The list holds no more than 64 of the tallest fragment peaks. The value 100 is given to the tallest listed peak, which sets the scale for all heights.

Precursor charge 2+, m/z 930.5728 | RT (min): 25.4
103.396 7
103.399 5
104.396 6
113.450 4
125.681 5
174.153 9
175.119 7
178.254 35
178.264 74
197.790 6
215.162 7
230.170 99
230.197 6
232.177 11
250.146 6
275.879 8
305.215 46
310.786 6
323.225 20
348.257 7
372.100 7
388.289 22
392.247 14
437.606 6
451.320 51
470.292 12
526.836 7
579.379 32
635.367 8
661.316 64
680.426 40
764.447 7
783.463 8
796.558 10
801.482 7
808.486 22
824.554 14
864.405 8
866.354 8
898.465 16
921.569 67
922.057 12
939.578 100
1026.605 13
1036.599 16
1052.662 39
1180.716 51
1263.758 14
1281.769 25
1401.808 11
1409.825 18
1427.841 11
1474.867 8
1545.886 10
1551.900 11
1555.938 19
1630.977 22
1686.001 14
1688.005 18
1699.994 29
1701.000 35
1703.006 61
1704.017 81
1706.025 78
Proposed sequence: (tmtpro)-SK(tmtpro)DLQTQK(tmtpro), very strong
Chemical formula: C63[13C]21H145N15[15N]6O24; Mass error: +0.7 ppm; Share of listed intensity explained: 39%; Bonds covered: 7 of 7; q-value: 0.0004; Stretches of unproven order: none
Peak identities: [(305.215, "intact tag"), (392.247, "b1"), (451.320, "y1"), (526.836, "b4++"), (579.379, "y2"), (680.426, "y3"), (796.558, "a2"), (808.486, "y4"), (824.554, "b2"), (921.569, "y5"), (922.057, "precursor-NH3++"), (939.578, "b3"), (1036.599, "y6"), (1052.662, "b4"), (1180.716, "b5"), (1263.758, "b6-H2O"), (1281.769, "b6"), (1409.825, "b7")]

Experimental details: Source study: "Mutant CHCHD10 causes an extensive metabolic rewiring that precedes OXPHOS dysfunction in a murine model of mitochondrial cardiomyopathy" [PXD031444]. Organism: Mus musculus. The digesting enzyme was trypsin. How were the spectra acquired? On Orbitrap Fusion Lumos, using HCD.